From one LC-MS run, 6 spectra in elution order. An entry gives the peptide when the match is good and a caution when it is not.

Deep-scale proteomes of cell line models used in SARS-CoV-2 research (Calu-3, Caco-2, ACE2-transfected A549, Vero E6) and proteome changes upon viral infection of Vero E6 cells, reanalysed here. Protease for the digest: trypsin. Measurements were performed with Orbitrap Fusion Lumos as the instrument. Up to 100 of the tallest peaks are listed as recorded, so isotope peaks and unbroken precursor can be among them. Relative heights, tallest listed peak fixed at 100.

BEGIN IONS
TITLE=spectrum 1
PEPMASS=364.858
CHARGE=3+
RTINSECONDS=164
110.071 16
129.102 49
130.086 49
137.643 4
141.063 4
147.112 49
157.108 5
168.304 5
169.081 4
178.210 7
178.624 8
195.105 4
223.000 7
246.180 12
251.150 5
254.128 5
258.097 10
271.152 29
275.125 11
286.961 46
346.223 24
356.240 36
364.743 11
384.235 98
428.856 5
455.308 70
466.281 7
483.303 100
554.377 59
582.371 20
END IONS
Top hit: unknown
Precursor neutral mass: 1091.552 Da

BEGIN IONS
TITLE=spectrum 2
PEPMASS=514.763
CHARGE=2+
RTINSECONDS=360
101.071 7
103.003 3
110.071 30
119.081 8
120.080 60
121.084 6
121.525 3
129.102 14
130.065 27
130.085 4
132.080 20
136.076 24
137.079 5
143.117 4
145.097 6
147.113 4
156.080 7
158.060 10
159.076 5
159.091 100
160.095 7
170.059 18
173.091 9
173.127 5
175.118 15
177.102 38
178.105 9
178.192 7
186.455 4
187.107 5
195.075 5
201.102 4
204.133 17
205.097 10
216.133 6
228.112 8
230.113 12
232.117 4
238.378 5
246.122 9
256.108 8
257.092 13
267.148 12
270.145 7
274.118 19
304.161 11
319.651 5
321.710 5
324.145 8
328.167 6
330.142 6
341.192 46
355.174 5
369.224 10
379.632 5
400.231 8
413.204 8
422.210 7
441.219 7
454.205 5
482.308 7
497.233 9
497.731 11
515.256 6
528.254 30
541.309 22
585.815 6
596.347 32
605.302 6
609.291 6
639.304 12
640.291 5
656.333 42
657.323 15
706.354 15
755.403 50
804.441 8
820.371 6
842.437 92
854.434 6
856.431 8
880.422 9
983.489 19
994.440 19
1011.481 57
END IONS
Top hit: WSVDSIHGK (98%)
Calculated mass: 1027.5087 Da; Backbone bonds with an ion: 7 of 8; Precursor neutral mass: 1027.511 Da
Assignments:
147.113	y1
204.133	y2
341.192	y3
541.309	y5
656.333	y6
755.403	y7
842.437	y8
274.118	b2
129.102	y1-H2O
130.085	y1-NH3
187.107	y2-NH3
639.304	y6-NH3
256.108	b2-H2O
355.174	b3-H2O
246.122	a2
110.071	immonium H
159.091	immonium W
160.095	immonium W M+1

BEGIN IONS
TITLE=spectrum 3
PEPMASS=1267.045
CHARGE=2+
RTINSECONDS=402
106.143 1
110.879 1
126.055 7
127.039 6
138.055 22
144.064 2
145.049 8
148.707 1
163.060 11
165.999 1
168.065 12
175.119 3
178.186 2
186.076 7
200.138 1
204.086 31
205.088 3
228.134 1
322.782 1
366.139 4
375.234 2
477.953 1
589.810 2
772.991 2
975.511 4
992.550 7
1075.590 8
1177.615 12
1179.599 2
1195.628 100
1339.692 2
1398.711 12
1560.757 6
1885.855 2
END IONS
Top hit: no reliable match
Precursor neutral mass: 2532.075 Da

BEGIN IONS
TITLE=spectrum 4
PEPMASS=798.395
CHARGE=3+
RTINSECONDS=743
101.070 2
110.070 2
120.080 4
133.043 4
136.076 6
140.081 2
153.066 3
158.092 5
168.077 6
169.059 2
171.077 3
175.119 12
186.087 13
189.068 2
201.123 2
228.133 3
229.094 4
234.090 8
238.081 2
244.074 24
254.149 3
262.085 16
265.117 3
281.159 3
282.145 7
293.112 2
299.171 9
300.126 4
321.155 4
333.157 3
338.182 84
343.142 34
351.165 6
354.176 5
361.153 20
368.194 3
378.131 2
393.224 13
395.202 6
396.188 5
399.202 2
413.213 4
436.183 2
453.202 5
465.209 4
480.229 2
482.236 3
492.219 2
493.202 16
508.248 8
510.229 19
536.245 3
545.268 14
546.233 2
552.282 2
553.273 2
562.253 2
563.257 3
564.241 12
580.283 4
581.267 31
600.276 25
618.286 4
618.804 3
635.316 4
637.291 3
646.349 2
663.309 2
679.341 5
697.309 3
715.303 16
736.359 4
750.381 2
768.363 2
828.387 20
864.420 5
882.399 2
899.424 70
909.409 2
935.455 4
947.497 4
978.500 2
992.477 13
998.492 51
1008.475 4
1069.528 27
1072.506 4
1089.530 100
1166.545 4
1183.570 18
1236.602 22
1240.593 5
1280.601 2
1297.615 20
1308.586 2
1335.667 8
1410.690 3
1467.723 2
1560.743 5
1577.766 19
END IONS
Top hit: no peptide assigned
Precursor neutral mass: 2392.163 Da

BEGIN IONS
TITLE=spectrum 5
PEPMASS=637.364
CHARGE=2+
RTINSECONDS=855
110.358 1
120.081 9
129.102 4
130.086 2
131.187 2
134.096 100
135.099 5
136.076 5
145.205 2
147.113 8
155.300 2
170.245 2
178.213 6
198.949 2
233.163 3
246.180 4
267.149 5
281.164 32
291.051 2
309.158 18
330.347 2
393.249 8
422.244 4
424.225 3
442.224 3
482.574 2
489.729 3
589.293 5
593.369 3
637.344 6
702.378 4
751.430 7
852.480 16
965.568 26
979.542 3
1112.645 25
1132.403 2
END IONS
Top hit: unidentified
Precursor neutral mass: 1272.713 Da

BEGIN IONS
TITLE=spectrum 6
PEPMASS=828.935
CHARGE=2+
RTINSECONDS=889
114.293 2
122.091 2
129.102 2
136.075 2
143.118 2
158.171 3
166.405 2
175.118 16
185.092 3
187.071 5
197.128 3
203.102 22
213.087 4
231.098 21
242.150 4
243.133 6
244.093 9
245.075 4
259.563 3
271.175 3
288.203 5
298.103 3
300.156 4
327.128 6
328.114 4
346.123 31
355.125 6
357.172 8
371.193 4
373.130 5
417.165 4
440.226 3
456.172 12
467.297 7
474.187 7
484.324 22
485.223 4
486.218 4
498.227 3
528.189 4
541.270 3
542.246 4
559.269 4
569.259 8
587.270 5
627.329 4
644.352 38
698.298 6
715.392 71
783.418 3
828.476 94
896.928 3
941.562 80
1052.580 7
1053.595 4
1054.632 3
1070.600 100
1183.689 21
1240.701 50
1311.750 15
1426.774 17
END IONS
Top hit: TEDAGLELLAC[Carbamidomethyl]PVLR (99%)
Calculated mass: 1655.8553 Da; Backbone bonds with an ion: 11 of 14; Precursor neutral mass: 1655.855 Da
Assignments:
175.118	y1
288.203	y2
484.324	y4
644.352	y5
715.392	y6
941.562	y8
1070.600	y9
1183.689	y10
1240.701	y11
1311.750	y12
1426.774	y13
231.098	b2
346.123	b3
417.165	b4
474.187	b5
587.270	b6
271.175	y2-NH3
467.297	y4-NH3
627.329	y5-NH3
1052.580	y9-H2O
213.087	b2-H2O
328.114	b3-H2O
456.172	b5-H2O
569.259	b6-H2O
698.298	b7-H2O
203.102	a2
559.269	a6
187.071	int. DA
197.128	int. PV
242.150	int. AGL
243.133	int. LE
244.093	int. DAG
245.075	int. ED
300.156	int. GLE
371.193	int. AGLE